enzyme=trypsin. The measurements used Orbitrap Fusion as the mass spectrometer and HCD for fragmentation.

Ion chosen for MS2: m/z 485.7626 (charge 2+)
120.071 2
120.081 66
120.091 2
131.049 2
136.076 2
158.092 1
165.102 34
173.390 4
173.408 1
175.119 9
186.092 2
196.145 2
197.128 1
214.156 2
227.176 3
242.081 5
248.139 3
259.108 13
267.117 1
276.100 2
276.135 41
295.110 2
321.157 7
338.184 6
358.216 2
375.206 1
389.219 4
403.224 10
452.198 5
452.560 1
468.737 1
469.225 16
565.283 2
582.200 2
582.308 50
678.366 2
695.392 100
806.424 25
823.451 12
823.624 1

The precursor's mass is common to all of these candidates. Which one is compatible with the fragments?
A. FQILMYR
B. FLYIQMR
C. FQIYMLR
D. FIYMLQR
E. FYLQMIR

FQILMYR, listed as A.

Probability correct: 99%
Peaks accounted for: immonium F at 120.081; immonium Y at 136.076; y1-NH3 at 158.092; y1 at 175.119; internal IL at 227.176; a2 at 248.139; b2-NH3 at 259.108; internal MY-CO at 267.117; b2 at 276.135; internal MY at 295.110; y2-NH3 at 321.157; y2 at 338.184; internal ILM at 358.216; b3 at 389.219; y3-NH3 at 452.198; y3 at 469.225; y4-NH3 at 565.283; y4 at 582.308; y5-NH3 at 678.366; y5 at 695.392; y6-NH3 at 806.424; y6 at 823.451